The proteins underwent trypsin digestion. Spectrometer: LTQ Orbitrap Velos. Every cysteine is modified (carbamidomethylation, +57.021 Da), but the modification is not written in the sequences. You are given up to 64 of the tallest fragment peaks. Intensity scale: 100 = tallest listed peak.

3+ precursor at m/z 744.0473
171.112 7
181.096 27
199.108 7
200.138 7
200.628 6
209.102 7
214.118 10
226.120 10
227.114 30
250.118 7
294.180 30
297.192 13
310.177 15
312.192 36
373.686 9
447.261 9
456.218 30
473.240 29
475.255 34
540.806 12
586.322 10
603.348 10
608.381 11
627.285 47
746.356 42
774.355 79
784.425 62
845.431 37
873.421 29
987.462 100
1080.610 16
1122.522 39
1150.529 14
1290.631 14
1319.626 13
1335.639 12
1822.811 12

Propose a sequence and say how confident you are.
SRPDNGFVNYPAKPTLYYK
How sure: very strong

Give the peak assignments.
171.112 (int. PT-CO), 181.096 (int. PT-H2O), 199.108 (int. PT), 200.138 (int. AK), 214.118 (int. VN), 227.114 (b2-NH3), 294.180 (int. PTL-H2O), 297.192 (int. PAK), 310.177 (y2), 312.192 (int. PTL), 456.218 (b4), 473.240 (y3), 475.255 (int. PTLY), 540.806 (y9++), 586.322 (y4), 608.381 (int. PAKPTL), 627.285 (b6), 746.356 (a7), 774.355 (b7), 784.425 (y6), 845.431 (a8), 873.421 (b8), 987.462 (b9), 1080.610 (y9), 1150.529 (b10)

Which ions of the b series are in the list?
b4, b6, b7, b8, b9 and b10.

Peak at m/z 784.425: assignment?
The ion y6 gives the peak at m/z 784.425; it corresponds to the last 6 residues (PTLYYK), charge 1+.